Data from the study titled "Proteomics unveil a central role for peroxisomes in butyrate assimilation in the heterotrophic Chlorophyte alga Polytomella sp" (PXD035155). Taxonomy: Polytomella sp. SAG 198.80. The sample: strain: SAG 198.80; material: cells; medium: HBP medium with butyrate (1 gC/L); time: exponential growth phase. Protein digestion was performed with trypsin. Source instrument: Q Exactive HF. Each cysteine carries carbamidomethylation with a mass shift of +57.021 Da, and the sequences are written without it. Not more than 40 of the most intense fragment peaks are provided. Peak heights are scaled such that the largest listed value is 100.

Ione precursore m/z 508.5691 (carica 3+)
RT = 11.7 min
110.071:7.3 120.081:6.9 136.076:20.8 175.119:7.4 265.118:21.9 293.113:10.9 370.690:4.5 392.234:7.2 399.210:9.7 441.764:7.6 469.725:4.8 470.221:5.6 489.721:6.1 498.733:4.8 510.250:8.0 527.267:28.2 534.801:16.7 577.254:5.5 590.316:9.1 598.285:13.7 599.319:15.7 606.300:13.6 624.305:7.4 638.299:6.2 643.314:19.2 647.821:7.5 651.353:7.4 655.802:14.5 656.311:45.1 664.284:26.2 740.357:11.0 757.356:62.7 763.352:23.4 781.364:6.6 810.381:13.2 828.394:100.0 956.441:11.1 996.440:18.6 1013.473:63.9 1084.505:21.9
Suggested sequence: YEFAGQATEQSHR
Probability: 0.99
From protein: Uncharacterized protein (PPAR00522_LOCUS15349, A0A7S0VA47) | Position in protein: 102-114 | Observed mass: 1522.685 Da | Residues whose order the peaks leave open: Y1-E2, S11-H12
Identified fragments:
110.071:7.3 [imm. H] 120.081:6.9 [imm. F] 136.076:20.8 [imm. Y] 175.119:7.4 [y1] 265.118:21.9 [a2] 293.113:10.9 [b2] 370.690:4.5 [unassigned] 392.234:7.2 [unassigned] 399.210:9.7 [y3] 441.764:7.6 [unassigned] 469.725:4.8 [y8-H2O++] 470.221:5.6 [y8-NH3++] 489.721:6.1 [unassigned] 498.733:4.8 [y9-NH3++] 510.250:8.0 [unassigned] 527.267:28.2 [y4] 534.801:16.7 [unassigned] 577.254:5.5 [unassigned] 590.316:9.1 [unassigned] 598.285:13.7 [unassigned] 599.319:15.7 [unassigned] 606.300:13.6 [unassigned] 624.305:7.4 [unassigned] 638.299:6.2 [y5-H2O] 643.314:19.2 [unassigned] 647.821:7.5 [unassigned] 651.353:7.4 [unassigned] 655.802:14.5 [unassigned] 656.311:45.1 [y5] 664.284:26.2 [unassigned] 740.357:11.0 [unassigned] 757.356:62.7 [y6] 763.352:23.4 [unassigned] 781.364:6.6 [unassigned] 810.381:13.2 [y7-H2O] 828.394:100.0 [y7] 956.441:11.1 [y8] 996.440:18.6 [y9-NH3] 1013.473:63.9 [y9] 1084.505:21.9 [y10]